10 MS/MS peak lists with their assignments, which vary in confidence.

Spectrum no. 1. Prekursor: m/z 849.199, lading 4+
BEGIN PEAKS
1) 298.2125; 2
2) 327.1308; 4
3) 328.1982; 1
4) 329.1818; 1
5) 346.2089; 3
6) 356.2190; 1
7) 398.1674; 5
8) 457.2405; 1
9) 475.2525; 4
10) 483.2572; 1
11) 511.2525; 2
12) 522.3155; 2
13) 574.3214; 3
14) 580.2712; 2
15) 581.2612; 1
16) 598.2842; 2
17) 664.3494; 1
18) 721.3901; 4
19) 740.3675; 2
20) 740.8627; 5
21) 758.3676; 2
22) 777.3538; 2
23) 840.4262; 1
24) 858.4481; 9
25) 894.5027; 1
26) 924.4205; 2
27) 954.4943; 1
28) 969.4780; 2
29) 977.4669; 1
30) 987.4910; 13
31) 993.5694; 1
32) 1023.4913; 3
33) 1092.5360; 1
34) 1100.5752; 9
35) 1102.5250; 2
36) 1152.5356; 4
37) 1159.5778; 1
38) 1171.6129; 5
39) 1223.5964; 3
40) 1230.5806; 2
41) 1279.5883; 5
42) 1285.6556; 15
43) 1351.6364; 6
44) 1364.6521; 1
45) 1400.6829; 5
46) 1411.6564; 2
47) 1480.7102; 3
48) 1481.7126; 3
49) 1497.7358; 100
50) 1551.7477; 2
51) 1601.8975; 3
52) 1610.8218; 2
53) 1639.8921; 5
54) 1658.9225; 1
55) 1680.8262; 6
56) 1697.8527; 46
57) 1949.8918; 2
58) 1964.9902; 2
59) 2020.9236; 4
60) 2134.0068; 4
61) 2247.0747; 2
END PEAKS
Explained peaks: 522.3155 [y4], 894.5027 [y8], 993.5694 [y9 +V], 1601.8975 [y15], 664.3494 [b5], 1092.5360 [b9]
Peptide call: LQVEH(+57.02)PTTEMVSGVNLPAAQLQVAMGIPLHR - 20%; or LQVE(+57.02)HPTTEMVSGVNLPAAQLQVAMGIPLHR - 10%; or (+57.02)-LQVEHPTTEMVSGVNLPAAQLQVAMGIPLHR - 5%; or another sequence or form - 65%
These differ only in where the modification sits.

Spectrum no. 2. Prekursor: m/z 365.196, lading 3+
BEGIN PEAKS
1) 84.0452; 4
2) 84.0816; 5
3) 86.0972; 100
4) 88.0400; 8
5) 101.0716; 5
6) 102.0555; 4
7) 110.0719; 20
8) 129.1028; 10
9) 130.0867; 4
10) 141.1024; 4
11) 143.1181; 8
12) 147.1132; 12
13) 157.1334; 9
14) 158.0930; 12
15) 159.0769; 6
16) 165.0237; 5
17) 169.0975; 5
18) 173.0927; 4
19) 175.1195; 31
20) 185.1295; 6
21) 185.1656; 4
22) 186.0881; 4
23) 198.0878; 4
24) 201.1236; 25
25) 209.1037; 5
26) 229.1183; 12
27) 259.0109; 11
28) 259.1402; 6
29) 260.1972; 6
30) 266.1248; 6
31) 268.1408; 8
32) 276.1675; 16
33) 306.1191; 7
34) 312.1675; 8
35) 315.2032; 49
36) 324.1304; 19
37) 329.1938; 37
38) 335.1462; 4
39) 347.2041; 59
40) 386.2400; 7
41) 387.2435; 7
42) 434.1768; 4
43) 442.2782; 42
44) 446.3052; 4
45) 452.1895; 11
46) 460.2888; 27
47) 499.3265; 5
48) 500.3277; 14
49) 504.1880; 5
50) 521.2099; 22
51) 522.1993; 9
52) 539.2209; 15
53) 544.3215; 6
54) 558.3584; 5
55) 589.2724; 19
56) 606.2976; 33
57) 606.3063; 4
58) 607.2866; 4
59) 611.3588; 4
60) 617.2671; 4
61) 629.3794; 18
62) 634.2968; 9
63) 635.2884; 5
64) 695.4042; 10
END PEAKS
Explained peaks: 175.1195 [y1 +R], 276.1675 [y2 +T], 347.2041 [y3 +A], 460.2888 [y4 +L], 324.1304 [b3 +DAH], 452.1895 [b4 +Q], 521.2099 [b5 +S(-18.01)], 634.2968 [b6 +L], 158.0930 [y1-NH3], 259.1402 [y2-NH3], 329.1938 [y3-H2O], 442.2782 [y4-H2O], 306.1191 [b3-H2O], 434.1768 [b4-H2O], 504.1880 [b5-NH3], 617.2671 [b6-NH3], 88.0400 [a1], 159.0769 [a2], 606.2976 [a6], 157.1334 [internal LA-CO], 173.0927 [internal AT], 185.1295 [internal LA], 198.0878 [internal QS(-18.01)], 209.1037 [internal AH], 266.1248 [internal HQ], 335.1462 [internal HQS(-18.01)], 84.0452 [imm(Q-NH3)], 86.0972 [imm(L/I)], 101.0716 [imm(Q)], 110.0719 [imm(H)]
Peptide call: DAHQS(-18.01)LLATR - 30%; or D(-18.01)AHQSLLATR - 5%; or another sequence or form - 65%
These differ only in where the modification sits.

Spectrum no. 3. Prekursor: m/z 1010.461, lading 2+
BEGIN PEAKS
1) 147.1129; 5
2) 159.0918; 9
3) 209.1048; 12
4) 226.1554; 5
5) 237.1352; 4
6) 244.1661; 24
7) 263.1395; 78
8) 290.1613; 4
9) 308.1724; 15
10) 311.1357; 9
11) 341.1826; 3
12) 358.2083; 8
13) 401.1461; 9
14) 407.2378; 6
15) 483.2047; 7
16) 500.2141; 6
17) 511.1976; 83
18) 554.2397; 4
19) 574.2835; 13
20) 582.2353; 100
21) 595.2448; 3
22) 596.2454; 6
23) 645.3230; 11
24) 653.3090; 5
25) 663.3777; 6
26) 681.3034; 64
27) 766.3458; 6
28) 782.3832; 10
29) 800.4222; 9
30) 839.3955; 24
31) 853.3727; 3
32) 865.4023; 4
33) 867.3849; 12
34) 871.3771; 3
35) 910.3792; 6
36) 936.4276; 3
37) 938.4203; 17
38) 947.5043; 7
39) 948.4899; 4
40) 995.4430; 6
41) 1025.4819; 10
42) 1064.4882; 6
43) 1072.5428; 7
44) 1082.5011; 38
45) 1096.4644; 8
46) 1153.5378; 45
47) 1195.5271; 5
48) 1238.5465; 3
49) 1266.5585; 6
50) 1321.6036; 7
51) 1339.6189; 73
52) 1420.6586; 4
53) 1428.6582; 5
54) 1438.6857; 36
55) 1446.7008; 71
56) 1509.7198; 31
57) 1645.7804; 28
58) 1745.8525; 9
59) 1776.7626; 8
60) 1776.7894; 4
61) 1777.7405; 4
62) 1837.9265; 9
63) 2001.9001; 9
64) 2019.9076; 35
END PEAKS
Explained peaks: 147.1129 [y1 +K], 244.1661 [y2 +P], 358.2083 [y3 +N], 574.2835 [y5 +SE], 645.3230 [y6 +A], 782.3832 [y7 +H], 839.3955 [y8 +G], 1025.4819 [y9 +W], 1082.5011 [y10 +G], 1153.5378 [y11 +A], 1339.6189 [y12 +W], 1438.6857 [y13 +V], 1509.7198 [y14 +A], 1745.8525 [y16 +VH], 511.1976 [b4], 582.2353 [b5 +A], 681.3034 [b6 +V], 867.3849 [b7 +W], 938.4203 [b8 +A], 995.4430 [b9 +G], 1238.5465 [b11 +WG], 1776.7626 [b16], 226.1554 [y2-H2O], 341.1826 [y3-NH3], 1064.4882 [y10-H2O], 1321.6036 [y12-H2O], 483.2047 [a4], 554.2397 [a5], 653.3090 [a6], 2019.9076 [precursor], 209.1048 [internal HA], 237.1352 [internal VH], 308.1724 [internal VHA], 407.2378 [internal VHAV], 159.0918 [imm(W)]
Peptide call: (+27.99)-MDVHAVWAGWGHASENPK - 85%; or another sequence or form - 15%
Formula: C90H126N26O26S; Protein match: Biotin carboxylase (SMACR_09567, A0A8S8ZG96)

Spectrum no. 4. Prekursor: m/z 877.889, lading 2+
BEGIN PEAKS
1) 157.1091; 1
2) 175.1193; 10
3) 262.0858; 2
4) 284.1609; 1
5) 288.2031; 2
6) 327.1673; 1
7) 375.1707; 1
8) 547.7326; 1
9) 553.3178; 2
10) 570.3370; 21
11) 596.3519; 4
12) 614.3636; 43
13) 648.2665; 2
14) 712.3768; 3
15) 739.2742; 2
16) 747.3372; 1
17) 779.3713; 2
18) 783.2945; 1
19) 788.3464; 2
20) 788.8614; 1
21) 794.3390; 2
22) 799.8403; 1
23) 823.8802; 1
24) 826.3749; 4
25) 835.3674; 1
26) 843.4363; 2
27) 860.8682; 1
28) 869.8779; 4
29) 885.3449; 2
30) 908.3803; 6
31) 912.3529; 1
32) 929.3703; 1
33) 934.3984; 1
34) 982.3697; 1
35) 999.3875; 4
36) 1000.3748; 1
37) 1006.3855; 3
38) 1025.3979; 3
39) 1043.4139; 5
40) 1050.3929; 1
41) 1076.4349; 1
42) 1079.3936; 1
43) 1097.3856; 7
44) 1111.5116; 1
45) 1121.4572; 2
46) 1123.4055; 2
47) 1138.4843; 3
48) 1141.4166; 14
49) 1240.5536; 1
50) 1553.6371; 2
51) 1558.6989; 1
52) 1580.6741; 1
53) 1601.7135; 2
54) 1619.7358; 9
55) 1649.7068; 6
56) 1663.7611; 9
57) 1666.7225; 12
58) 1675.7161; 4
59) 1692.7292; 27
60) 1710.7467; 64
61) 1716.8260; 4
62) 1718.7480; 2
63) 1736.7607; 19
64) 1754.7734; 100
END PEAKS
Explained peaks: 175.1193 [y1 +R], 288.2031 [y2 +L], 614.3636 [y5 +PTQ], 843.4363 [y7 +ND], 262.0858 [b2 +TC(+57.02)], 375.1707 [b3 +L], 783.2945 [b6 +LE(+37.95)Q], 912.3529 [b7 +E], 1141.4166 [b9 +ND], 1580.6741 [b13], 157.1091 [y1-H2O], 596.3519 [y5-H2O], 1123.4055 [b9-H2O], 1754.7734 [precursor]
Peptide call: TC(+57.02)LLEQENDPTQLR and a calcium ion in place of two protons (+37.947 Da), position not fixed by the fragments - 90%
Protein match: Biotin carboxylase (SMACR_09567, A0A8S8ZG96)

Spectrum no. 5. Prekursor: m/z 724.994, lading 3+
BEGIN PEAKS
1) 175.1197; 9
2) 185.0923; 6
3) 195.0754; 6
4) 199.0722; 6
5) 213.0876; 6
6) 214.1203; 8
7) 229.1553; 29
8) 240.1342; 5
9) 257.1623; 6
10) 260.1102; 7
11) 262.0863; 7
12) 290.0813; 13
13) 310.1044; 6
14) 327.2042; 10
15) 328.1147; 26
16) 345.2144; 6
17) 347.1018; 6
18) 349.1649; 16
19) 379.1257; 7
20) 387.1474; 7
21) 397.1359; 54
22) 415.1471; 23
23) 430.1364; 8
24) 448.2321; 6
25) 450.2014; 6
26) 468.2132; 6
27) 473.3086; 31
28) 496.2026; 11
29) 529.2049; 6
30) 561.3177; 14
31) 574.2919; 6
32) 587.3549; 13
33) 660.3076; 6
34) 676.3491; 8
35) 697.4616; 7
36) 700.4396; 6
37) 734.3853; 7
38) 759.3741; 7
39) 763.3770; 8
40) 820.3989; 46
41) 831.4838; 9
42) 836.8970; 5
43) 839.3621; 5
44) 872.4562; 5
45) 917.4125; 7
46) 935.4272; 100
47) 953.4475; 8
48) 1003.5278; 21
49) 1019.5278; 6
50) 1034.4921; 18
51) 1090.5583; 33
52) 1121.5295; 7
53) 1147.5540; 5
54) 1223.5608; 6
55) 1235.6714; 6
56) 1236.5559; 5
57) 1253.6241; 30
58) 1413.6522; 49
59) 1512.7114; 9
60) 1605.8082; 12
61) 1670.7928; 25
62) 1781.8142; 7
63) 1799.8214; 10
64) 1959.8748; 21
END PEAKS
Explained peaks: 473.3086 [y4], 587.3549 [y5 +N], 700.4396 [y6 +L], 831.4838 [y7 +M], 1003.5278 [y9 +GD], 1090.5583 [y10 +S], 1253.6241 [y11 +Y], 1413.6522 [y12 +C(+57.02)], 1512.7114 [y13 +V], 1670.7928 [y15 +GT], 1799.8214 [y16 +E], 1959.8748 [y17 +C(+57.02)], 214.1203 [b3 +GGV], 1781.8142 [y16-H2O], 327.2042 [internal PTK], 347.1018 [internal C(+57.02)EG]
Peptide call: GGVC(+57.02)EGTVC(+57.02)YSGDMLNPTKK - 99%
Formula: C89H145N25O32S3; Protein match: Pyruvate carboxylase (SMACR_05967, A0A8S8ZUM7)

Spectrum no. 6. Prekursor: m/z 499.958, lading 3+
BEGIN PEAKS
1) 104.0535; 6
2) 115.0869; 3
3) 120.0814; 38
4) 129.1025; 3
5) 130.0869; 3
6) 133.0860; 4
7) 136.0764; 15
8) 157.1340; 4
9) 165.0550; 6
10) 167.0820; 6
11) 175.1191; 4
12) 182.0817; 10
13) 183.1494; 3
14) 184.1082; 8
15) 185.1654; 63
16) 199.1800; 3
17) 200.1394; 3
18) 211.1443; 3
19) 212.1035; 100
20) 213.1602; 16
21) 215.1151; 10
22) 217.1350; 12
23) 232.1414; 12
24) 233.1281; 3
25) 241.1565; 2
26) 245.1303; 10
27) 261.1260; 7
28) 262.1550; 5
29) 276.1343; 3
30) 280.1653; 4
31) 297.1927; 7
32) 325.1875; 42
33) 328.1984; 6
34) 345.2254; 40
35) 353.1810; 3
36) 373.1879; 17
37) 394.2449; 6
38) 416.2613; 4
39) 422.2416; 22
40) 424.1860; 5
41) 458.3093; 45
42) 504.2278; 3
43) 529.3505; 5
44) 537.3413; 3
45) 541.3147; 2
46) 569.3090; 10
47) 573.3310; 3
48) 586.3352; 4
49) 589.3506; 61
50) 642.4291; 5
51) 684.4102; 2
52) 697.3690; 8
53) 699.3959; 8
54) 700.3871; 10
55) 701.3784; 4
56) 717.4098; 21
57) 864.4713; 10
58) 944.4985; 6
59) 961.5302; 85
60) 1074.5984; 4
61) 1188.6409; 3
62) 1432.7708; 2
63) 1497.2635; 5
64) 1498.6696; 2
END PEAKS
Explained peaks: no assignments
Peptide call: no reliable match

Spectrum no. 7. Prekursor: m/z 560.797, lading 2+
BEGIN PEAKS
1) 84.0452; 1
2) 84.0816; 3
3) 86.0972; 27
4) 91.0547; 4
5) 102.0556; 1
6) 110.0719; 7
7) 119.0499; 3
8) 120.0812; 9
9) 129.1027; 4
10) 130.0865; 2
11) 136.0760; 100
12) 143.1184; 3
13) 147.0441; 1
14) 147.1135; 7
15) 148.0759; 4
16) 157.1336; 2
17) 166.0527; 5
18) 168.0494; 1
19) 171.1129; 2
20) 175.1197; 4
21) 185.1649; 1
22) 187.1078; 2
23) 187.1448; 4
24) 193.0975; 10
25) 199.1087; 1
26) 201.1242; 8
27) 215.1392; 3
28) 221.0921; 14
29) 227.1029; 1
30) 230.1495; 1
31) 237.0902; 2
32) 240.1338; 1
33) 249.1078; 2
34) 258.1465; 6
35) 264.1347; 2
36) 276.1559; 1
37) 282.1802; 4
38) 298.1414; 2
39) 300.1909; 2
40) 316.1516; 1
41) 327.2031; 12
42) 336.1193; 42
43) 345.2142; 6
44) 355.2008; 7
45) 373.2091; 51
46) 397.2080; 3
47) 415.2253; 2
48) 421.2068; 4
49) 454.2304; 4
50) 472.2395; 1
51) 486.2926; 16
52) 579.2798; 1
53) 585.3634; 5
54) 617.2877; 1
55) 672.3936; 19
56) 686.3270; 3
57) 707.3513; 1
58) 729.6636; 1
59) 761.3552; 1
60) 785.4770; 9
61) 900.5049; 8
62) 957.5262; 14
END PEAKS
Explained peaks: 147.1135 [y1 +K], 276.1559 [y2 +T(+27.99)], 373.2091 [y3 +P], 486.2926 [y4 +L], 585.3634 [y5 +V], 672.3936 [y6 +S], 785.4770 [y7 +L], 900.5049 [y8 +D], 957.5262 [y9 +G], 221.0921 [b2 +YG], 336.1193 [b3 +D], 129.1027 [y1-H2O], 130.0865 [y1-NH3], 258.1465 [y2-H2O], 355.2008 [y3-H2O], 617.2877 [b6-H2O], 193.0975 [a2], 187.1078 [internal SV], 199.1087 [internal PT(+27.99)-CO], 201.1242 [internal LS], 227.1029 [internal PT(+27.99)], 282.1802 [internal LSV-H2O], 298.1414 [internal DLS-H2O], 300.1909 [internal LSV], 316.1516 [internal DLS], 84.0816 [imm(K-NH3)], 86.0972 [imm(L/I)], 136.0760 [imm(Y)]
Peptide call: YGDLSVLPT(+27.99)K - 90%
Formula: C51H81N11O17; Protein match: Pyruvate carboxylase (SMACR_05967, A0A8S8ZUM7)

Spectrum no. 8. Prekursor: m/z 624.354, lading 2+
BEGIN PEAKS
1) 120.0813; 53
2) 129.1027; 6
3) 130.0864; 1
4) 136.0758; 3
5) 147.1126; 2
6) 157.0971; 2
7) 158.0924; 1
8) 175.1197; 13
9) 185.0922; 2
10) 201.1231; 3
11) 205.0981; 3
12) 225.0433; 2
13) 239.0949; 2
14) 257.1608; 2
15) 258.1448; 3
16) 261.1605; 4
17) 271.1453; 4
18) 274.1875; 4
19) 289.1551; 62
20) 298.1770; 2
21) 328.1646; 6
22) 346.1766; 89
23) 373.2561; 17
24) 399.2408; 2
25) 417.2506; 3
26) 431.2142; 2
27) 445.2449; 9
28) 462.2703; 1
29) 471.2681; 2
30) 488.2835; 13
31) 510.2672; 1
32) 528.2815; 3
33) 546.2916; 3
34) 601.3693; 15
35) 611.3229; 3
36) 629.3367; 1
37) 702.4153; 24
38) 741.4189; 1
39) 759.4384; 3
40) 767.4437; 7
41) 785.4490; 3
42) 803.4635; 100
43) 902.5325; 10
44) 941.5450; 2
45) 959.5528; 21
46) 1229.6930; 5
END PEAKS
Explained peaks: 175.1197 [y1 +R], 274.1875 [y2 +V], 373.2561 [y3 +V], 488.2835 [y4 +D], 601.3693 [y5 +L], 702.4153 [y6 +T], 803.4635 [y7 +T], 902.5325 [y8 +V], 959.5528 [y9 +G], 289.1551 [b2 +(+27.99)-LF], 346.1766 [b3 +G], 445.2449 [b4 +V], 546.2916 [b5 +T], 158.0924 [y1-NH3], 257.1608 [y2-NH3], 785.4490 [y7-H2O], 941.5450 [y9-H2O], 271.1453 [b2-H2O], 328.1646 [b3-H2O], 528.2815 [b5-H2O], 629.3367 [b6-H2O], 261.1605 [a2], 417.2506 [a4], 129.1027 [internal GV-CO], 157.0971 [internal GV], 201.1231 [internal VT], 205.0981 [internal FG], 258.1448 [internal GVT], 431.2142 [internal TTLD], 120.0813 [imm(F)]
Peptide call: (+27.99)-LFGVTTLDVVR - 85%; or another sequence or form - 15%
Formula: C57H94N14O17; Protein match: Malate dehydrogenase (SMACR_08400, A0A8S8ZBS2)

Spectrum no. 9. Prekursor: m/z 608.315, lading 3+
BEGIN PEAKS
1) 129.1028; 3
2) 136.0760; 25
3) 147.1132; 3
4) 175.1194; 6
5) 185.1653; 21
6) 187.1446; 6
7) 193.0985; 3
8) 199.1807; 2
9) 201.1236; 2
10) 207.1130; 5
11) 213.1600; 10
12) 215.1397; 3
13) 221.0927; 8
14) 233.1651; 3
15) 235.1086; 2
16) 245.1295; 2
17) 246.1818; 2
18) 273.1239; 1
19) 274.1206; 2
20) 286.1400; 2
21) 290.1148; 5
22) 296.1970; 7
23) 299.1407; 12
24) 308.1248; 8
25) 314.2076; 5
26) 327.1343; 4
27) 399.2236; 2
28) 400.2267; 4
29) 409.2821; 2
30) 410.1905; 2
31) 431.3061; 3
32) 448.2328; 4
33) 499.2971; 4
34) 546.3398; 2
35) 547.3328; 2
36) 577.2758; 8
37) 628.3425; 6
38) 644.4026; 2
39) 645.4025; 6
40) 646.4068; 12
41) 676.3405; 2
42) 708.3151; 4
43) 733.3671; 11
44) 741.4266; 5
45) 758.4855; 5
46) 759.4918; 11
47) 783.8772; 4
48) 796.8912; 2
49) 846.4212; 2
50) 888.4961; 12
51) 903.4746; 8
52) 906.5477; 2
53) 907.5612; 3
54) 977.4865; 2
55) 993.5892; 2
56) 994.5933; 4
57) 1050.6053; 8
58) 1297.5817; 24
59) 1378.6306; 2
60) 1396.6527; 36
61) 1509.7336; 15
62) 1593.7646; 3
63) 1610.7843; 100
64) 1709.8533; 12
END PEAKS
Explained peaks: 175.1194 [y1 +R], 448.2328 [y3 +C(+57.02)L], 577.2758 [y4 +E], 676.3405 [y5 +V], 733.3671 [y6 +G], 903.4746 [y8 +GL], 1297.5817 [y12], 1396.6527 [y13 +V], 1509.7336 [y14 +I], 1610.7843 [y15 +T], 1709.8533 [y16 +V], 213.1600 [b2 +IV], 314.2076 [b3 +T], 977.4865 [b10], 1378.6306 [y13-H2O], 1593.7646 [y15-NH3], 796.8912 [y15-H2O++], 846.4212 [y16-H2O++], 296.1970 [b3-H2O], 409.2821 [b4-H2O], 185.1653 [a2], 187.1446 [internal TI-CO], 201.1236 [internal VT], 215.1397 [internal TI], 274.1206 [internal C(+57.02)L], 286.1400 [internal DGL], 399.2236 [internal LGVE]
Peptide call: IVTIVGAEDGLGVEC(+57.02)LR with a sodium ion in place of a proton (+21.982 Da); the site is not settled - 90%
Protein match: Biotin carboxylase (SMACR_09567, A0A8S8ZG96)

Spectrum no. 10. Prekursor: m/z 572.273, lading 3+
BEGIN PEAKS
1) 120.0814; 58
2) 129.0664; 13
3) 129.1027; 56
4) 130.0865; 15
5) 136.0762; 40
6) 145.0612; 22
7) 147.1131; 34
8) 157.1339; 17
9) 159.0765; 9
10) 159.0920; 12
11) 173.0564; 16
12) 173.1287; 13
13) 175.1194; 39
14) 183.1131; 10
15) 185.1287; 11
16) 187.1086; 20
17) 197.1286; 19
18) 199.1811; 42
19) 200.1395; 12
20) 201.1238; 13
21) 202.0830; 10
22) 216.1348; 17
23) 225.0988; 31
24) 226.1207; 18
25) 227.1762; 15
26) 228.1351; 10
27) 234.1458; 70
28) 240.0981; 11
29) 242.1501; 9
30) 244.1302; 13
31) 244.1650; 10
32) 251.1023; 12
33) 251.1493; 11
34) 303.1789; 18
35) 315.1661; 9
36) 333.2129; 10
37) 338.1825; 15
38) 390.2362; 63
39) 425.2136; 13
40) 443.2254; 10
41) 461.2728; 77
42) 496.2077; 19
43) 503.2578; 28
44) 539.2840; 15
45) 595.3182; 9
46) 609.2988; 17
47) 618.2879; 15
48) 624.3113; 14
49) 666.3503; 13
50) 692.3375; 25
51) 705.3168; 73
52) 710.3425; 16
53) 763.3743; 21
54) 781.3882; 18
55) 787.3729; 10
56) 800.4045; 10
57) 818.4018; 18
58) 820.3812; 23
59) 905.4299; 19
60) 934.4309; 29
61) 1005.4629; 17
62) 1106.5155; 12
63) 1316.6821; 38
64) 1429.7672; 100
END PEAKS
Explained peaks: 147.1131 [y1 +K], 234.1458 [y2 +S], 333.2129 [y3 +V], 390.2362 [y4 +G], 461.2728 [y5 +A], 692.3375 [b7], 763.3743 [b8 +A], 129.1027 [y1-H2O], 130.0865 [y1-NH3], 216.1348 [y2-H2O], 187.1086 [y4-NH3++], 820.3812 [y8-H2O], 934.4309 [y9-H2O], 1005.4629 [y10-H2O], 1106.5155 [y11-H2O], 226.1207 [a3], 228.1351 [internal AGV], 244.1302 [internal GVS], 315.1661 [internal AGVS], 338.1825 [internal SHL], 120.0814 [imm(F)]
Peptide call: N(-17.03)GVSHLTANDDFAGVSK - 35%; or another sequence or form - 65%

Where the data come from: The sample originates from Sordaria macrospora. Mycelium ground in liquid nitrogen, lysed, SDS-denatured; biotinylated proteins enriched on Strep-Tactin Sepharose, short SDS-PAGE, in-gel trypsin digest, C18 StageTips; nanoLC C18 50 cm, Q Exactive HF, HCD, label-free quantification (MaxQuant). The digestion used trypsin. The mass spectrometer used for acquisition was Q Exactive HF. Multiply charged fragments may be listed at their singly charged m/z, since the data were charge-deconvoluted.